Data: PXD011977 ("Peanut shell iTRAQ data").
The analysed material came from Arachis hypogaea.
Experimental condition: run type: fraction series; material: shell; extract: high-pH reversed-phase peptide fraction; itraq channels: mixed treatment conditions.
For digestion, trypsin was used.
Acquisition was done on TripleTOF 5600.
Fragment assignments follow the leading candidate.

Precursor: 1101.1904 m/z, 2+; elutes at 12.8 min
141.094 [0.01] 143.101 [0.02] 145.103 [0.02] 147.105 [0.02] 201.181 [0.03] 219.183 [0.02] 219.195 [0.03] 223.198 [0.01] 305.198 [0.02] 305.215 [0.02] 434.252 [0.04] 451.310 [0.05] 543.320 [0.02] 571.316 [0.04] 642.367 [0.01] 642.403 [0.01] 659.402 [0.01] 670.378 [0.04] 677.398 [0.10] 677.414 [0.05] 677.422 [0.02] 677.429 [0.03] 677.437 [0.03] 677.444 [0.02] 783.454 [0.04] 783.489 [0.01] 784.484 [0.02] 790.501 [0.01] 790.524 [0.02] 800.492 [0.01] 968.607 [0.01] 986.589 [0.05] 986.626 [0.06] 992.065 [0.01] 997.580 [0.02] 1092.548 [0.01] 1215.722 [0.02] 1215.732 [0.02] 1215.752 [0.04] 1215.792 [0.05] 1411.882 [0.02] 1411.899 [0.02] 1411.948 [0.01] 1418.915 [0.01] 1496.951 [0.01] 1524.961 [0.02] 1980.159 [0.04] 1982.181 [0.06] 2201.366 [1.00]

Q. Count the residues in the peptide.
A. Number of residues: 11.

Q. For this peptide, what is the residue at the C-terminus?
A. Lysine [K].

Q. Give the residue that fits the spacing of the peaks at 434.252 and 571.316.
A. The observed gap, 137.064, agrees with the residue mass of histidine (H), 137.059.

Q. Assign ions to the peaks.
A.
451.310 y1 +K(itraq8)
677.414 y3 +PE
790.501 y4 +I
986.626 y6 +PV
1418.915 y7 +K(itraq8)
434.252 b1 +(itraq8)-E
571.316 b2 +H
670.378 b3 +V
783.454 b4 +I
1215.752 b5 +K(itraq8)
1411.882 b7 +PV
1524.961 b8 +I
659.402 y3-H2O
968.607 y6-H2O
543.320 a2
2201.366 precursor

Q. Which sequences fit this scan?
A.
* (itraq8)-EHVIK(itraq8)PVIPEK(itraq8) 0.99

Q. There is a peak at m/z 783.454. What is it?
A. The signal at m/z 783.454 corresponds to b4, namely the first 4 residues (EHVI), charge 1+.

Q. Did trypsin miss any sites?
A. It has none.

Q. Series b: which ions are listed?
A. b1, b2, b3, b4, b5, b7 and b8.

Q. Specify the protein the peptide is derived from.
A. S-adenosylmethionine synthase (Ahy_B06g080772, A0A444YIX8), residues 214 to 224.